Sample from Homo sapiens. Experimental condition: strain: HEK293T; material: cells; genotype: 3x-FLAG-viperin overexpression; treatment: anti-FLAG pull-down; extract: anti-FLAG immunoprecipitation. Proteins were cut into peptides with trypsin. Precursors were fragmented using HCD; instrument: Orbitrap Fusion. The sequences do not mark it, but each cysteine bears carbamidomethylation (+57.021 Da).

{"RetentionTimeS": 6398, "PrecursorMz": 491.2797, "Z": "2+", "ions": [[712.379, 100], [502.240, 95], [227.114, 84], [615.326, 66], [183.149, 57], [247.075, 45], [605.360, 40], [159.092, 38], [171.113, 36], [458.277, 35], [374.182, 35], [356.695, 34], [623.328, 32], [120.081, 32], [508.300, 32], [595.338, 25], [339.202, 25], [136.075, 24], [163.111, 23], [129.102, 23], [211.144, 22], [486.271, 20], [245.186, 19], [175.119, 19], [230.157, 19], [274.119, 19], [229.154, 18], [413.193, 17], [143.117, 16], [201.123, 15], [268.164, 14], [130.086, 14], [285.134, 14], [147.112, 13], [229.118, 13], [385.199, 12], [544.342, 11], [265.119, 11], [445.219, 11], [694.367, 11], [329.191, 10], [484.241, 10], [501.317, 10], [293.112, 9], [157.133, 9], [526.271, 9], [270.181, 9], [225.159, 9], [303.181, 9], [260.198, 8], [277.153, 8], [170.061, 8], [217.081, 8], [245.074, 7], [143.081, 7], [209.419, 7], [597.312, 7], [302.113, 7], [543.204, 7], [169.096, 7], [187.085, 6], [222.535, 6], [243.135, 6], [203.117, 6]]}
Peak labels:
mz,ion
227.114,y2 +HA
374.182,y3 +F
445.219,y4 +A
502.240,y5 +G
615.326,y6 +L
712.379,y7 +P
356.695,y7++
171.113,b2 +LG
270.181,b3 +V
143.117,a2
268.164,int PLG
339.202,int PLGA
413.193,int GAFH
486.271,int PLGAF
623.328,int PLGAFH
120.081,imm(F)
Candidate sequences: {"LGVPLGAFHA": "very high"}
Modified residues: none; Formula: C47H72N12O11; Share of listed intensity explained: 45%; Backbone bonds with an ion: 7 of 9; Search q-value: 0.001; Taxon: Homo sapiens; Precursor neutral mass: 980.545 Da